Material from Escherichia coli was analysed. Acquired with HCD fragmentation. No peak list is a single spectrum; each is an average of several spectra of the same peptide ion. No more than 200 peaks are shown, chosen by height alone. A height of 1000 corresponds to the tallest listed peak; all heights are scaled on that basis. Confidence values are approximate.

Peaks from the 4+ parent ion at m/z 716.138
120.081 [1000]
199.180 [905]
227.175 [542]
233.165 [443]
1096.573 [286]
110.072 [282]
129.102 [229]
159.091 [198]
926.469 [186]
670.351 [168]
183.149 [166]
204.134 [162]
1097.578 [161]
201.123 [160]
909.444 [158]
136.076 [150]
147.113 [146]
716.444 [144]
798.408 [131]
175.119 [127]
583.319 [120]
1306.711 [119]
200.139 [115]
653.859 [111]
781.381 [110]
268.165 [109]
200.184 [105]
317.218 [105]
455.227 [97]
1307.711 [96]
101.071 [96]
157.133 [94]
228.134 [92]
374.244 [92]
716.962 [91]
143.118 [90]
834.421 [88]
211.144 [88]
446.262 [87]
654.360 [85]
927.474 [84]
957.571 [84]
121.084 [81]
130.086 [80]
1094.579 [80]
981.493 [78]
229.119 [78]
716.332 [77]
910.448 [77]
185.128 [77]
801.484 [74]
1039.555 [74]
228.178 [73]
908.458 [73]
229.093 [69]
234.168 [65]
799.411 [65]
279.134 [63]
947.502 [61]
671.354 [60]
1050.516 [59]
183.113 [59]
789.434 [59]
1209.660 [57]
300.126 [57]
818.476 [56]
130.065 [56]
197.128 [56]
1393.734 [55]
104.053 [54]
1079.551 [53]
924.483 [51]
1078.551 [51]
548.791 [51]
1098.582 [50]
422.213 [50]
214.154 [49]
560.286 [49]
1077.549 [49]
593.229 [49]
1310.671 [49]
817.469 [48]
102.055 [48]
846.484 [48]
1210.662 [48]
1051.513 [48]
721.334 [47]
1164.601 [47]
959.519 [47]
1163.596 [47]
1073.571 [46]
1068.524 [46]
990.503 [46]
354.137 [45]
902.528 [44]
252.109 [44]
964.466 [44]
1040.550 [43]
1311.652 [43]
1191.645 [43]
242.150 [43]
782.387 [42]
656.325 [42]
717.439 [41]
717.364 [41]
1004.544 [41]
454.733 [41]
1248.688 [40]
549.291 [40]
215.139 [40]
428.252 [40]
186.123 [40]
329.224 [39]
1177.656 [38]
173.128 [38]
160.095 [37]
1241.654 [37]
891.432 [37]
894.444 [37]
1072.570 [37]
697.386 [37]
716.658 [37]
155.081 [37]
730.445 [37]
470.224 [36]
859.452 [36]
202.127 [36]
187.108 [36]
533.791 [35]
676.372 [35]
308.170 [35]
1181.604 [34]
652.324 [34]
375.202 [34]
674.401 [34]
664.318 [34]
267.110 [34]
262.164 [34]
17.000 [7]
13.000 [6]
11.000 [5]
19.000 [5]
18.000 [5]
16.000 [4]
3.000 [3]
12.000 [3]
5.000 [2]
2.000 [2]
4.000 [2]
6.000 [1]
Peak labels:
mz,ion
101.071,imm Q
102.055,imm E
110.072,imm H
120.081,imm F
121.084,imm F M+1
129.102,y1-H2O
130.086,y1-NH3
147.113,y1
157.133,int(AI-CO)
183.149,int(PL-CO)
185.128,int(AI)
186.123,y2-H2O
187.108,y2-NH3
199.180,a2
200.139,int(LN-CO)
200.184,a2 M+1
204.134,y2
211.144,int(PL)
214.154,int(IQ-CO)
227.175,b2
228.134,int(LN)
228.178,b2 M+1
242.150,int(IQ)
252.109,int(NH)
267.110,int(HE)
268.165,int(PLG)
308.170,int(HGI)
317.218,y3
354.137,int(SHE)
374.244,b3
375.202,int(FLN)
422.213,int(INHG)
428.252,y4-H2O
446.262,y4
454.733,y8-H2O^2
455.227,y8-NH3^2
548.791,y10^2
549.291,y10^2 M+1
583.319,y5
653.859,y12^2
654.360,y12^2 M+1
670.351,y6
671.354,y6 M+1
781.381,y7-NH3
782.387,y7-NH3 M+1
798.408,y7
799.411,y7 M+1
908.458,y8-H2O
909.444,y8-NH3
910.448,y8-NH3 M+1
924.483,y17^2
926.469,y8
927.474,y8 M+1
1039.555,y9
1040.550,y9 M+1
1073.571,y20^2
1079.551,y10-NH3
1096.573,y10
1097.578,y10 M+1
1098.582,y10 M+2
1209.660,y11
1210.662,y11 M+1
1306.711,y12
1307.711,y12 M+1
1393.734,y13
Candidate: ILFLNN(+0.98)AINHGIFSPLGIQQSHELGK
Estimated confidence: 0.50
Also possible: ILFLN(+0.98)NAINHGIFSPLGIQQSHELGK, 0.45
The peaks do not settle the modification site.
From protein: PTS system mannitol-specific EIICBA component (mtlA, P00550)